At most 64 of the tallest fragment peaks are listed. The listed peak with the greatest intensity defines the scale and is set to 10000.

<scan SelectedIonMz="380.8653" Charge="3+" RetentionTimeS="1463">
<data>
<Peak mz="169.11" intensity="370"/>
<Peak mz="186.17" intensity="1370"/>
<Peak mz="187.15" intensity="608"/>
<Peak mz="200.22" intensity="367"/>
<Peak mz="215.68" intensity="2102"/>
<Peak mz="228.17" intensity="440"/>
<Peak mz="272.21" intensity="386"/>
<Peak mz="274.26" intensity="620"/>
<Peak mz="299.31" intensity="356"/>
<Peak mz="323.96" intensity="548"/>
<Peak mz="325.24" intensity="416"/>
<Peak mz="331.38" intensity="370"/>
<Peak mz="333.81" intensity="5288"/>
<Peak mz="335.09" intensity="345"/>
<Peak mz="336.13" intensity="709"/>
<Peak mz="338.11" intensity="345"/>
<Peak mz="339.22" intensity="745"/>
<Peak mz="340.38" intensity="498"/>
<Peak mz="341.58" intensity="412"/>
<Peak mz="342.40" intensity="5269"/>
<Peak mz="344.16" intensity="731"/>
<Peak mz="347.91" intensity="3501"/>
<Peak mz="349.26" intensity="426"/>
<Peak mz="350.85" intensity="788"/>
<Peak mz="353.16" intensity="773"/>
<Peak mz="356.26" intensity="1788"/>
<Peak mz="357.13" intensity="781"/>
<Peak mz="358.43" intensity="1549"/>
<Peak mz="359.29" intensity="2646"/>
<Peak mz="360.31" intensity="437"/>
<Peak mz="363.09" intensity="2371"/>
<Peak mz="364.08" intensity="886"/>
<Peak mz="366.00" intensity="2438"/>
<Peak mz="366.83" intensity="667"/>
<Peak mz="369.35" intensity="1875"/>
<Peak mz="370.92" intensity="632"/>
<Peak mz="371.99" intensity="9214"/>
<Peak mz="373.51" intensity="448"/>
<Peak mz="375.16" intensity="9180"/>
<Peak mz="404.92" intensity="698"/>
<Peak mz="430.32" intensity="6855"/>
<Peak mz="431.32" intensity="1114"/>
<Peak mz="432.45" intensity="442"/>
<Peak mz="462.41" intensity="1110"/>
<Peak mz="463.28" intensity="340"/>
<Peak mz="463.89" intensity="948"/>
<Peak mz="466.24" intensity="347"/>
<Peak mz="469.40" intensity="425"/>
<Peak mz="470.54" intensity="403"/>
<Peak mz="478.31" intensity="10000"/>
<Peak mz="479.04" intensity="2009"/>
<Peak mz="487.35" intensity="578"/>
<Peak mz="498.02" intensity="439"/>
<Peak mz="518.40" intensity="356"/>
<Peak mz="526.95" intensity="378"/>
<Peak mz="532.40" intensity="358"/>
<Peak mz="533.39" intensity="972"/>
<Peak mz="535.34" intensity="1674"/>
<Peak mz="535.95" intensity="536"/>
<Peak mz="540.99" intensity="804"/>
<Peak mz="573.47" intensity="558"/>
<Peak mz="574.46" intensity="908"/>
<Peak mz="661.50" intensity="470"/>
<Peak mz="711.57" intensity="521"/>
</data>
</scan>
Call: ANFHQIPGEK 95%
Mods: none | Chemical formula: C51H77N15O15 | Calculated mass: 1139.5724 Da | Precursor error: +1.5 ppm | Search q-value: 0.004 | Protein's organism: Mus musculus
Fragment ions: 186.17 b2 | 215.68 y4++ | 272.21 y5++ | 356.26 b6++ | 375.16 parent-H2O+++ | 430.32 y4 | 431.32 y4 13C | 478.31 y8++ | 535.34 y9++

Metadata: The sample was sourced from Mus musculus. The sample: strain: C57BL/6; material: brain cortex. Protein cleavage by trypsin. MS2 spectra: CID, acquired on Orbitrap Fusion Lumos. Expect fragment mass errors of up to 0.5 m/z.